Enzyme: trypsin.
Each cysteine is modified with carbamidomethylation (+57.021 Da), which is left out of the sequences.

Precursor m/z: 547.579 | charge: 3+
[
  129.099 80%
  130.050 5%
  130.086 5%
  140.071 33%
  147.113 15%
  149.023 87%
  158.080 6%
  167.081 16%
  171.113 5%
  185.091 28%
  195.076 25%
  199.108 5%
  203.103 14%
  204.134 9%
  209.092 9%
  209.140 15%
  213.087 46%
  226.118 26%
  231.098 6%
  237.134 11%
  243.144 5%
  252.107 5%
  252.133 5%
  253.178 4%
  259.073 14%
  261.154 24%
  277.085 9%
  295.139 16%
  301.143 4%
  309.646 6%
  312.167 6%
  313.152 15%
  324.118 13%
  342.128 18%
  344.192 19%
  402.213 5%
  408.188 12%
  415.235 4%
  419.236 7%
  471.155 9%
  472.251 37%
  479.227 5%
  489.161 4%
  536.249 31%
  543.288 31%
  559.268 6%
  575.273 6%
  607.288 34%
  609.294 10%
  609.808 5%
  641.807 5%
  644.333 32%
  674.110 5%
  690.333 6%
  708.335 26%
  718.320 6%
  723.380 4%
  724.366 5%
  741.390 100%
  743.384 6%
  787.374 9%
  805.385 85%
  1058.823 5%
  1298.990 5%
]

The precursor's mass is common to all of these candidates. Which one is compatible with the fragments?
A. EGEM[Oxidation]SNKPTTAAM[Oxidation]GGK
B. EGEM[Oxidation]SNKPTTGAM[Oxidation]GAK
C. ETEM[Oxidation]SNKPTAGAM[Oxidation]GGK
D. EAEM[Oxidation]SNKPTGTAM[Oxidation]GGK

C fits best. Ion matches (b and y): 5 for A, 1 for B, 10 for C and 5 for D.

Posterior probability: 99%
Fragment matches:
130.09 y1-NH3
147.11 y1
203.10 a2
204.13 y2
213.09 b2-H2O
231.10 b2
243.14 y3-H2O
261.15 y3
342.13 b3-H2O
344.19 y4-CH4SO
408.19 y4
472.25 y6-CH4SO
479.23 y5
489.16 b4-H2O
536.25 y6
543.29 y7-CH4SO
559.27 y12-NH3^2+
607.29 y7
644.33 y8-CH4SO
708.34 y8
741.39 y9-CH4SO
787.37 y9-H2O
805.39 y9